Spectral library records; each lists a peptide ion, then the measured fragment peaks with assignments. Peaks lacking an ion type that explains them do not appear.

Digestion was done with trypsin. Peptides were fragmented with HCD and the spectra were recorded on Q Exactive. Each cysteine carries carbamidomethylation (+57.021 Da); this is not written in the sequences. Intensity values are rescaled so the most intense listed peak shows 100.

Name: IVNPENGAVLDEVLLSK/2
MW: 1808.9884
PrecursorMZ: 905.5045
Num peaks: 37
129.102 47 y1-H2O
130.086 11 y1-NH3
147.113 22 y1
171.112 11 AV internal
185.165 100 a2
199.107 20 PE-CO internal
201.123 22 LS internal
212.102 27 NP internal
213.159 100 b2
214.118 16 VN internal
227.102 39 PE internal
229.118 16 LD internal
234.144 44 y2
244.093 11 EN internal
245.076 11 DE internal
327.202 33 b3
341.145 44 NPE internal
347.228 29 y3
457.228 13 VLDE internal
460.312 30 y4
469.204 15 PENGA internal
559.381 13 y5
568.272 12 PENGAV internal
688.422 13 y6
733.894 11 y14-NH3++
734.394 13 y14-NH3++ isotope
742.403 24 y14++
742.904 35 y14++ isotope
803.450 25 y7
916.534 37 y8
1015.601 25 y9
1143.661 25 y11
1257.705 26 y12
1258.704 28 y12 isotope
1483.800 36 y14
1484.800 42 y14 isotope
1597.832 12 y15
Match confidence: 99%

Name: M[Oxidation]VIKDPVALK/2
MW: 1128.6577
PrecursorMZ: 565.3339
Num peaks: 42
84.081 46 immonium K-NH3
86.097 100 immonium L/I
129.102 93 y1-H2O
130.086 44 y1-NH3
147.113 81 y1
157.133 4 AL-CO internal
169.133 8 PV-CO internal
183.112 9 b2-CH4SO
185.128 4 AL internal
197.128 9 PV internal
219.116 88 a2
242.186 17 y2-H2O
244.129 5 KD internal
247.111 39 b2
260.196 30 y2
268.165 20 PVA internal
296.196 9 b3-CH4SO
312.155 4 DPV internal
331.233 24 y3
350.688 4 b6++
357.212 8 IKD internal
360.194 31 b3
381.250 6 PVAL internal
383.191 10 DPVA internal
400.221 4 b7++
435.740 5 b8++
440.250 4 KDPV internal
442.283 8 y8++
491.816 4 y9++
527.354 65 y5
533.336 35 p-CH4SO++
539.318 14 b5-CH4SO
603.316 23 b5
624.371 15 y6-H2O
642.380 16 y6
770.475 24 y7
799.436 6 b7
806.475 10 b8-CH4SO
870.472 13 b8
883.560 30 y8
919.558 5 b9-CH4SO
982.625 4 y9
Match confidence: 99%

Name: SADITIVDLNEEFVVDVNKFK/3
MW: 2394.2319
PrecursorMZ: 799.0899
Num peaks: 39
185.165 6 IV-CO internal
187.144 28 IT-CO internal
197.129 8 IT-H2O internal
201.123 43 DI-CO internal
213.160 5 IV internal
215.103 7 VD internal
215.139 27 IT internal
228.134 7 LN internal
229.118 13 DI internal
243.145 6 NK internal
244.093 8 NE internal
274.103 100 b3
294.181 10 y2
312.156 14 DIT-H2O internal
314.171 5 VVD internal
328.185 12 IVD internal
330.166 13 DIT internal
343.161 6 DLN internal
359.193 14 a4
373.135 6 NEE internal
387.188 8 b4
422.277 5 y3
429.235 8 TIVD internal
442.230 5 VDLN internal
470.225 16 b5-H2O
488.236 9 b5
536.320 12 y4
635.388 13 y5
750.415 18 y6
848.441 6 y14++
849.487 19 y7
897.968 12 y15++
948.552 15 y8
1005.034 5 y17++
1095.621 19 y9
1224.664 14 y10
1353.707 11 y11
1467.750 14 y12
1695.862 9 y14
Match confidence: 99%

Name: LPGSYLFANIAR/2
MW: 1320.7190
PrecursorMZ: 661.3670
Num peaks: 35
120.081 48 immonium F
127.087 18 PG-CO internal
136.075 49 immonium Y
155.081 54 PG internal
158.092 6 y1-NH3
175.119 34 y1
183.149 41 a2
200.139 9 NI-CO internal
211.144 19 b2
223.107 7 SY-CO internal
224.102 15 PGS-H2O internal
228.134 4 NI internal
242.113 52 PGS internal
246.156 11 y2
251.102 7 SY internal
268.165 8 b3
277.154 5 YL internal
327.202 6 a4
337.187 5 b4-H2O
355.197 8 b4
359.240 6 y3
405.176 29 PGSY internal
473.283 15 y4
490.265 26 a5
500.249 10 b5-H2O
518.260 19 b5
544.319 45 y5
595.819 10 y11-H2O++
604.824 55 y11++
691.387 100 y6
804.471 67 y7
967.533 32 y8
1054.567 31 y9
1111.588 88 y10
1208.642 18 y11
Match confidence: 99%